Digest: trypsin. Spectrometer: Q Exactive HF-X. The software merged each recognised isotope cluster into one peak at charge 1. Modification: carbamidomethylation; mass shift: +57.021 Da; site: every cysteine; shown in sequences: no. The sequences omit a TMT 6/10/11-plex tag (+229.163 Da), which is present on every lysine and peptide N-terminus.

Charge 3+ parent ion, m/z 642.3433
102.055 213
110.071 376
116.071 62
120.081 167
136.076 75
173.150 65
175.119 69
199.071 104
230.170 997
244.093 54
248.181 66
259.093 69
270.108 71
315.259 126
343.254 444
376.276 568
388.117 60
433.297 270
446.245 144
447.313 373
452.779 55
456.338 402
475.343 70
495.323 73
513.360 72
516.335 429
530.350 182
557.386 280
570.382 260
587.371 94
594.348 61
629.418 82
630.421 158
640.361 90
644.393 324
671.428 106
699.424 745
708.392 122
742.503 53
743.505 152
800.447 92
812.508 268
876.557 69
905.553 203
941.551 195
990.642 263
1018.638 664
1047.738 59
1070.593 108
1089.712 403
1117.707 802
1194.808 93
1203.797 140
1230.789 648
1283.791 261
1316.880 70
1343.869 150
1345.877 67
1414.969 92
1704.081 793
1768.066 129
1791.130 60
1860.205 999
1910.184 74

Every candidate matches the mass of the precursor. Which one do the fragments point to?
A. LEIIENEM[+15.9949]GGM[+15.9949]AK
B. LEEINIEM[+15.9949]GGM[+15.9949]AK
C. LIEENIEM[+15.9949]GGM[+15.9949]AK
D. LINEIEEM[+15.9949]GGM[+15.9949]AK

D, peptide LINEIEEM[+15.9949]GGM[+15.9949]AK. b and y ions matched in the spectrum: 7 for A, 7 for B, 8 for C and 11 for D.

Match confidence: 0.99
What each peak is:
376.28 → y1
447.31 → y2
594.35 → y3
708.39 → y5
343.25 → b1
456.34 → b2
570.38 → b3
699.42 → b4
812.51 → b5
941.55 → b6
1070.59 → b7
530.35 → y3-CH4SO
587.37 → y4-CH4SO
644.39 → y5-CH4SO
315.26 → a1
671.43 → a4
102.06 → imm. E
230.17 → tag ion